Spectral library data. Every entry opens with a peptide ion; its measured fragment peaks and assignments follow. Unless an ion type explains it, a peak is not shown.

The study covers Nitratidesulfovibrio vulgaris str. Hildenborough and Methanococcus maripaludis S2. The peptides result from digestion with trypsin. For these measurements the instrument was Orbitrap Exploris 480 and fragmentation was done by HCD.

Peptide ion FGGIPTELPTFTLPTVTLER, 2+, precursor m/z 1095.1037
120.081	11	Imm-F
143.119	7	int. GI-28
171.114	4	int. GI
175.120	9	y1
181.098	3	int. PT-18
183.150	2	int. IP-28
199.108	8	int. PT
205.098	4	b2
211.145	2	int. IP
228.136	2	int. GGI
262.120	18	b3
310.140	9	int. PTE-18
328.152	27	int. PTE
344.184	3	int. TEL
347.210	23	a4
375.204	5	b4
413.242	10	int. TLPT
441.236	27	int. IPTE
518.298	5	y4
674.352	6	a7
684.339	6	b7-18
687.885	4	y12^2+
688.384	4	y12^2+ iso1
702.352	13	b7
744.441	3	y13^2+
797.414	2	b8-18
815.461	31	y7
899.000	3	y16-18^2+
899.493	4	y16-17^2+
908.000	10	y16^2+
908.504	14	y16^2+ iso1
928.554	7	y8
1029.600	12	y9
1176.659	7	y10
1277.721	6	y11
1356.735	4	b13-18
1374.772	100	y12
1487.860	13	y13
1616.910	3	y14
1617.912	4	y14 iso1
1815.014	11	y16
1816.005	13	y16 iso1
Estimated confidence: 99%

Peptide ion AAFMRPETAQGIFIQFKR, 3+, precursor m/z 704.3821
101.071	15	Imm-Q
102.055	24	Imm-E
115.087	16	a2
120.081	42	Imm-F
143.082	12	b2
175.119	17	y1
346.216	12	y5^2+
419.752	22	y6^2+
450.285	14	y3
504.806	13	y8^2+
552.276	16	b10^2+
577.291	11	b5
578.344	36	y4
580.781	26	b11^2+
674.393	15	y5-17
691.428	42	y5
698.714	15	parent-17^3+
803.394	13	b7
838.496	100	y6
904.436	15	b8
911.495	15	y15^2+
951.583	12	y7
975.479	42	b9
985.029	33	y16^2+
1008.602	44	y8
1103.525	14	b10
1160.559	52	b11
1273.637	19	b12
Estimated confidence: 99%

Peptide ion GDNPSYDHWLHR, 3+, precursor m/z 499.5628
110.072	22	Imm-H
136.076	12	Imm-Y
145.061	14	a2
157.097	6	int. PS-28
159.093	11	Imm-W
173.056	19	b2
175.120	31	y1
185.093	8	int. PS
212.104	4	int. NP
230.078	6	int. DN
270.074	5	b3-17
287.100	5	b3
306.178	5	y4^2+
312.179	21	y2
374.705	23	y5^2+
404.198	28	y9^3+
425.264	34	y3
432.217	10	y6^2+
463.183	11	int. PSYD
504.747	4	y7-18^2+
513.751	28	y7^2+
548.262	11	y8-18^2+
557.265	58	y8^2+
596.788	18	y9-18^2+
605.794	100	y9^2+
611.344	38	y4
654.302	8	y10-17^2+
662.815	8	y10^2+
748.403	28	y5
786.325	4	int. PSYDHW
863.432	16	y6
1026.495	14	y7
1113.526	15	y8
Estimated confidence: 99%

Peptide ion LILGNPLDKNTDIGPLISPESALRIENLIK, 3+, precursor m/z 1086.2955
129.103	100	y1-18
130.087	25	y1-17
147.113	35	y1
199.181	48	a2
227.176	41	b2
260.198	20	y2
268.167	17	int. IGP
285.158	21	int. LGN
511.324	23	b5
691.907	23	y12^2+
735.429	41	y13^2+
781.423	20	b15^2+
836.493	25	b8
837.978	19	b16^2+
894.522	20	b17^2+
897.033	42	y16^2+
925.539	31	y17^2+
982.089	29	y18^2+
1010.901	51	y28^3+
1080.605	42	parent-17^3+
1090.127	19	y20^2+
1147.141	22	y21^2+
1211.208	24	y22^2+
1268.693	20	y23^2+
1277.670	21	b12-17
1294.693	28	b12
1365.762	28	y12-17
1373.782	61	y25^2+
1382.803	60	y12
1407.811	26	b13
1442.794	21	b27^2+
1450.781	19	y27-17^2+
1459.326	18	y27^2+
1464.829	17	b14
1469.854	62	y13
1499.341	21	b28^2+
1515.833	23	y28^2+
Estimated confidence: 99%

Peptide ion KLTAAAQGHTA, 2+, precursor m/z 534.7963
101.108	14	a1
110.072	31	Imm-H
167.094	4	int. GH-28
173.093	5	y2-18
191.103	18	y2
195.089	7	int. GH
214.193	4	a2
224.176	10	b2-18
225.159	8	b2-17
239.116	4	int. HT
242.187	28	b2
244.131	3	int. TAA
310.152	12	y3-18
315.168	3	int. TAAA
323.147	3	int. QGH
325.224	3	b3-18
326.210	3	b3-17
328.163	18	y3
343.235	11	b3
367.173	12	y4-18
385.184	18	y4
386.277	2	a4
394.186	2	int. AQGH
396.263	4	b4-18
414.207	3	y9^2+
414.274	6	b4
430.743	6	b9-18^2+
431.237	4	b9-17^2+
439.748	39	b9^2+
457.315	5	a5
481.266	8	b10-18^2+
481.761	8	b10-17^2+
485.311	9	b5
490.271	30	b10^2+
495.233	12	y5-18
496.220	6	y5-17
513.242	13	y5
525.790	63	parent-18^2+
528.356	3	a6
556.346	6	b6
566.273	15	y6-18
584.281	24	y6
637.309	35	y7-18
655.320	31	y7
684.412	6	b7
708.344	14	y8-18
723.415	7	b8-18
724.407	4	b8-17
726.357	28	y8
741.429	23	b8
809.393	51	y9-18
827.404	100	y9
850.494	3	a9
861.455	2	b9-17
878.488	12	b9
922.477	19	y10-18
940.490	39	y10
Estimated confidence: 99%

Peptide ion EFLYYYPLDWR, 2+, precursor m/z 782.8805
102.056	17	a1
120.081	49	Imm-F
136.076	61	Imm-Y
175.119	35	y1
249.125	60	a2
259.108	21	b2-18
277.120	85	b2
326.172	10	int. PLD
361.199	100	y2
372.192	21	b3-18
390.203	33	b3
535.254	9	b4-18
669.342	11	y5-17
686.364	89	y5
849.427	86	y6
1012.491	90	y7
1175.554	61	y8
1288.646	17	y9
1289.651	17	y9 iso1
Estimated confidence: 99%